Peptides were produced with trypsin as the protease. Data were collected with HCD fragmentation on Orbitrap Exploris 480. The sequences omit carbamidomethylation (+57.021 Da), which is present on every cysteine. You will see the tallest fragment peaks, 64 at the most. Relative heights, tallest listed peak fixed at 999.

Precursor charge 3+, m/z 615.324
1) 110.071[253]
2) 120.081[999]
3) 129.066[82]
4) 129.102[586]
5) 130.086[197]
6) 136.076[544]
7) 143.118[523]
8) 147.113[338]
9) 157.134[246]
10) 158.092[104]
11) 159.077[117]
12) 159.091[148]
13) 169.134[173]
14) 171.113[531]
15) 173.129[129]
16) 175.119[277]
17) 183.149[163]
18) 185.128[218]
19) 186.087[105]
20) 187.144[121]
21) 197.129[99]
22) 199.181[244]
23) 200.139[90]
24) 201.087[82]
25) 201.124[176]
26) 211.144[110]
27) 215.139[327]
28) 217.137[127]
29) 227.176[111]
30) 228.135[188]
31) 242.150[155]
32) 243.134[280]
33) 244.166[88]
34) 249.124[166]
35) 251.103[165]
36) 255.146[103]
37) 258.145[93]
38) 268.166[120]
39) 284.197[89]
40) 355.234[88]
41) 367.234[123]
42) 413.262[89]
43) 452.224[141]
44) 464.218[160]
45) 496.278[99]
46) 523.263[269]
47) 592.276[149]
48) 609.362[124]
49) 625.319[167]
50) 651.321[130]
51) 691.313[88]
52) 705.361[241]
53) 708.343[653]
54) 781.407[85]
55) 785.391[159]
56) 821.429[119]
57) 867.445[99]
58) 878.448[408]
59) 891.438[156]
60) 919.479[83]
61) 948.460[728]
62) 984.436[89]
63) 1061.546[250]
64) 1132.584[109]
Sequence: IEPLGVEEVGLGQAYNR, near certain
Chemical formula: C81H130N22O27 | Monoisotopic mass: 1842.9476 Da | Matched intensity: 32% | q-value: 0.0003 | Precursor neutral mass: 1842.950 Da | Order not shown by the fragments: I1-E2, P3-V6, Y15-N16
Annotated peaks: {"Imm-Y": 136.076, "y1-17": 158.092, "y1": 175.119, "a2": 215.139, "int GLG": 228.135, "b2": 243.134, "int PLG": 268.166, "int PLGV": 367.234, "y3": 452.224, "int PLGVE": 496.278, "y4": 523.263, "b6": 609.362, "int PLGVEE": 625.319, "y5": 651.321, "y6-17": 691.313, "y6": 708.343, "y7": 821.429, "b8": 867.445, "y8": 878.448}